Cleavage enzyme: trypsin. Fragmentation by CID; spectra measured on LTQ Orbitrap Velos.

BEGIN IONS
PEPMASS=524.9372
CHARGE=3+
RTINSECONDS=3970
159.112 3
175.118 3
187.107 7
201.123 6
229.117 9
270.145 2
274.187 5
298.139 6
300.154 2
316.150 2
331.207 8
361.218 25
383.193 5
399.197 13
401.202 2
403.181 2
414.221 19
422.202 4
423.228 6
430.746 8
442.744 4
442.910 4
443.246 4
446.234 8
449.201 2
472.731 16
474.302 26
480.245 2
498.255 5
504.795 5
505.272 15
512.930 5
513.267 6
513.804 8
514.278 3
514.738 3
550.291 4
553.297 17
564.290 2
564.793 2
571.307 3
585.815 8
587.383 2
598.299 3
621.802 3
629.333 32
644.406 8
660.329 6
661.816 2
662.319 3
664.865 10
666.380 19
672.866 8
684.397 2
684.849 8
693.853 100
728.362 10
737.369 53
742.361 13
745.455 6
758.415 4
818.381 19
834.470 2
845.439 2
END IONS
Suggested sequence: VSESILFHDVDVGR [very strong, 99%]
Modified residues: none
Theoretical neutral mass: 1571.7944 Da
Precursor mass error: -2.9 ppm
Intensity explained: 51%
Bonds covered: 10 of 13
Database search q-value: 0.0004
Order taken from the database: D9-V10, V12-G13
Peak annotations: 159.11 is a2, 175.12 is y1, 187.11 is b2, 201.12 is internal SI, 298.14 is b3-18, 316.15 is b3, 331.21 is y3, 399.20 is y7^2, 403.18 is b4, 443.25 is internal ESIL, 446.23 is y4, 472.73 is y8^2, 498.26 is b5-18, 564.29 is b10^2, 564.79 is b10^2 isotope, 585.82 is y10^2, 621.80 is b11^2, 629.33 is y11^2, 660.33 is y6, 684.85 is y12-18^2, 693.85 is y12^2, 728.36 is y13-18^2, 737.37 is y13^2